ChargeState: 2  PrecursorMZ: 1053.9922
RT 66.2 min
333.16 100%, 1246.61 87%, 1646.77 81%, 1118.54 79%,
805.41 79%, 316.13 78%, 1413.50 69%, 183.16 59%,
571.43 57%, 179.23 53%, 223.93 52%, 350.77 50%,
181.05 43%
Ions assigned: 316.13 (y2-NH3), 333.16 (y2), 805.41 (b6), 1118.54 (b9), 1246.61 (b10), 1646.77 (b14)
Matches:
  RTQQQYNQAQTNANQWQ (90%)
PTMs: none; Elemental formula: C87H131N31O31; Calculated monoisotopic mass: 2105.9627 Da; Mass error: +3.4 ppm; Specificity: one end was not made by the enzyme

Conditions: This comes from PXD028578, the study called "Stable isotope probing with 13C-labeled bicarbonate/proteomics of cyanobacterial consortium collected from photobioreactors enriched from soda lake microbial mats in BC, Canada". Source organism: Phormidium sp. OSCR. Sample details: material: cell pellet; treatment: 13C-bicarbonate (2% 13C); setting: stirred photobioreactor, 16:8 h light:dark. The proteins had been digested by trypsin. The fragmentation method was HCD, and the measurements were made on Q Exactive.